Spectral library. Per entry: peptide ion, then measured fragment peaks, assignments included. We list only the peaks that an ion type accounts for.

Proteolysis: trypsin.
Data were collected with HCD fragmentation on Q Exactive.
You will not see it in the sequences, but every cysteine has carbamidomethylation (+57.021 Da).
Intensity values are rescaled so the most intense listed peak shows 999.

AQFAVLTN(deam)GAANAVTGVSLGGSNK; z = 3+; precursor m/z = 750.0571
183.076 / 83 <b2-NH3>
186.088 / 42 <internal-AN>
200.103 / 339 <b2>
219.113 / 74 <internal-FA>
261.156 / 47 <y2>
318.181 / 97 <internal-FAV>
347.171 / 219 <b3>
405.209 / 113 <y4>
418.208 / 212 <b4>
462.230 / 307 <y5>
489.281 / 60 <a5>
517.277 / 272 <b5>
575.315 / 163 <y6>
613.333 / 36 <b6-NH3>
630.362 / 132 <b6>
662.346 / 415 <y7>
713.396 / 34 <b7-H2O>
731.407 / 65 <b7>
761.415 / 121 <y8>
801.389 / 56 <y18-NH3++>
809.908 / 43 <y18++>
818.436 / 522 <y9>
901.472 / 41 <y10-H2O>
902.464 / 59 <y10-NH3>
903.460 / 87 <b9>
919.483 / 999 <y10>
974.491 / 50 <b10>
1018.552 / 254 <y11>
1045.528 / 51 <b11>
1089.588 / 78 <y12>
1203.629 / 66 <y13>
1230.611 / 136 <b13>
1257.643 / 39 <y14-NH3>
1274.677 / 45 <y14>
Probability: 0.95

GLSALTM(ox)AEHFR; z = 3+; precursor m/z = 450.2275
102.055 / 89 <immonium E>
110.072 / 69 <immonium H>
120.081 / 253 <immonium F>
143.118 / 999 <a2>
158.092 / 88 <y1-NH3>
171.113 / 308 <b2>
175.119 / 424 <y1>
322.187 / 89 <y2>
373.209 / 63 <internal-SALT>
403.682 / 77 <y6++>
422.206 / 70 <y7-CH4SO++>
454.211 / 149 <y7++>
459.249 / 112 <y3>
510.752 / 124 <y8++>
588.281 / 82 <y4>
589.785 / 99 <y10++>
659.324 / 179 <y5>
742.360 / 62 <y6-CH4SO>
806.362 / 89 <y6>
907.409 / 98 <y7>
Probability: 0.99

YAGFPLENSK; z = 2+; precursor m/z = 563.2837
84.045 / 203 <immonium E-H2O>
84.081 / 233 <immonium K-NH3>
86.097 / 972 <immonium L/I>
102.056 / 100 <immonium E>
120.081 / 999 <immonium F>
129.102 / 289 <y1-H2O>
130.087 / 95 <y1-NH3>
136.076 / 905 <immonium Y>
147.113 / 156 <y1>
183.149 / 178 <internal-PL-CO>
207.113 / 574 <a2>
211.144 / 107 <internal-PL>
235.107 / 470 <b2>
244.093 / 157 <internal-EN>
292.129 / 414 <b3>
344.188 / 116 <y6++>
348.187 / 95 <y3>
477.233 / 89 <y4>
687.368 / 749 <y6>
891.458 / 243 <y8>
962.500 / 69 <y9>
Probability: 0.99